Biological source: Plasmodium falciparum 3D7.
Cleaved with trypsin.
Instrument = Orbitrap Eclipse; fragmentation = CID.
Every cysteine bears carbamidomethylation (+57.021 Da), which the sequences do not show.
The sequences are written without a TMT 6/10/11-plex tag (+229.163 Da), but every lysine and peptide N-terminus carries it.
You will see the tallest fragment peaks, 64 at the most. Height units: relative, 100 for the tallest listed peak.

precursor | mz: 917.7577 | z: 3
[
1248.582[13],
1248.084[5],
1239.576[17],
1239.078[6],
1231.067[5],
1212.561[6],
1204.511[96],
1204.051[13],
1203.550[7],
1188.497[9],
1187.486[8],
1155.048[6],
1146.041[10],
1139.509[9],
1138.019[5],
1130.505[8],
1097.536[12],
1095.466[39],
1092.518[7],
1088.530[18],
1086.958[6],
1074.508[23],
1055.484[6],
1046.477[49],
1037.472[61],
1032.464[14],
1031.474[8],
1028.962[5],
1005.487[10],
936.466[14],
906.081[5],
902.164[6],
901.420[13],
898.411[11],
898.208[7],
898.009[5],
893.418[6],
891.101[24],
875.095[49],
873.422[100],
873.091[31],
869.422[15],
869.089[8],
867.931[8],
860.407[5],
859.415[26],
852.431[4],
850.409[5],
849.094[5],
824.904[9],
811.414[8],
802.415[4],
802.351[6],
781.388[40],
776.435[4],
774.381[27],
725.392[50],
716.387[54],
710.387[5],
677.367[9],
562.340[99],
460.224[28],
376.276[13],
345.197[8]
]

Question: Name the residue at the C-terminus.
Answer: Lysine (K)

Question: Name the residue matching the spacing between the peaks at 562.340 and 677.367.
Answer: The residue matching the gap of 115.027 is aspartate (D), residue mass 115.027.

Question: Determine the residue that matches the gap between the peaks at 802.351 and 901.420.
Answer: The residue mass of valine (V) is 99.068, which matches the gap of 99.069.

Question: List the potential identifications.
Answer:
- DDNNNVMGDKSS[Phospho]CVDGEK 0.95

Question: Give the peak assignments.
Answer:
y1	376.276
y3	562.340
y4	677.367
y5	776.435
y6	936.466
y9^2	774.381
y11^2	860.407
b1	345.197
b2	460.224
b5	802.351
b6	901.420
b7	1032.464
b9	1204.511
b10^2	781.388
b11^2	824.904
b15^2	1095.466
b17^2	1188.497
y7-H3PO4	1005.487
y8-H3PO4	1092.518
y9-H3PO4^2	725.392
y11-H3PO4^2	811.414
y16-H3PO4^2	1097.536
y16-NH3^2	1138.019
y17-H3PO4^2	1155.048
b9-NH3	1187.486
b12-H3PO4^2	859.415
b15-H3PO4^2	1046.477
b15-NH3^2	1086.958
b17-H3PO4^2	1139.509
a6	873.422